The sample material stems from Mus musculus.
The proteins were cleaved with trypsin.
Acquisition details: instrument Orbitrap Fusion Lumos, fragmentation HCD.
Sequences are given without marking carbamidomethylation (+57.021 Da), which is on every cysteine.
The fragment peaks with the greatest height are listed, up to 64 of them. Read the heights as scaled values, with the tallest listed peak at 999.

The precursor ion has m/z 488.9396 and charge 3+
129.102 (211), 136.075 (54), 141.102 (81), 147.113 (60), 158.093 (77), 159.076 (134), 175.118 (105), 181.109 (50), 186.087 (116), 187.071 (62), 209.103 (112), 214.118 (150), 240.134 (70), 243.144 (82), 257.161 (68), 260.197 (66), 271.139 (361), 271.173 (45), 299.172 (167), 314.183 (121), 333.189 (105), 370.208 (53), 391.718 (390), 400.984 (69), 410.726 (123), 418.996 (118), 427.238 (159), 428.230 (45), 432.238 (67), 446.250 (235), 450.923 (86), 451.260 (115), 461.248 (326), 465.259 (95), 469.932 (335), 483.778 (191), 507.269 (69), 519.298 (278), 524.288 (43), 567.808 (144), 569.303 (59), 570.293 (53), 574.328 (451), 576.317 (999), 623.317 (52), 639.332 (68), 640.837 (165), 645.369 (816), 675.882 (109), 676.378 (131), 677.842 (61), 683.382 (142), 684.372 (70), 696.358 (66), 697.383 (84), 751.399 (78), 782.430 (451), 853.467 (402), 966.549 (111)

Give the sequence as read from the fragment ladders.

Precursor at m/z 488.9396 and 3+, hence neutral mass 1463.797 Da.

The y ions, taken from the C-terminus, build up from water plus a proton (19.018):
y1 175.118: +156.100 = R
y3 333.189: +158.071 = a gap that could be A + S, or G + T
y4 461.248: +128.059 = Q
y5 574.328: +113.080 = L/I
y6 645.369: +71.041 = A
y7 782.430: +137.061 = H
y8 853.467: +71.037 = A
y9 966.549: +113.082 = L/I
Gap between the last y ion and the whole peptide (MH+): 498.26 = residues not identified by this step

b series, N-terminal residue first, counted from a proton (1.007):
b 314.183: +313.176 = residues not identified by this step
b 428.230: +114.047 = N
b 683.382: +255.152 = a gap that could be R + V

From b 428.230, y 966.549 and the neutral mass: 71.03 = A

The steps fix [313.176]NALAHALQ[158.071]R, where a mass stands for residues that they leave open. L stands for leucine or isoleucine, which have the same mass.

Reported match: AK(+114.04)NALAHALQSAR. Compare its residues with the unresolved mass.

AK(+114.04) weighs 313.175, for the gap of 313.176.
SA weighs 158.069, for the gap of 158.071.
Its calculated mass is 1463.796 Da, and the precursor gives 1463.797.

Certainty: high, 99%
Labelled peaks:
y1 +R	175.118
y3 +SA	333.189
y4 +Q	461.248
y5 +L	574.328
y6 +A	645.369
y7 +H	782.430
y7++	391.718
y8 +A	853.467
y8++	427.238
y9 +L	966.549
y9++	483.778
y10++ +A	519.298
y11++ +N	576.317
y12++ +K(+114.04)	697.383
y12+++	465.259
b2 +AK(+114.04)	314.183
b3 +N	428.230
b6 +ALA	683.382
b7++ +H	410.726
b8++ +A	446.250
y1-NH3	158.093
y11-NH3++	567.808
SA internal	159.076
AH-CO internal	181.109
NA internal	186.087
AH internal	209.103
NAL internal	299.172
NALA internal	370.208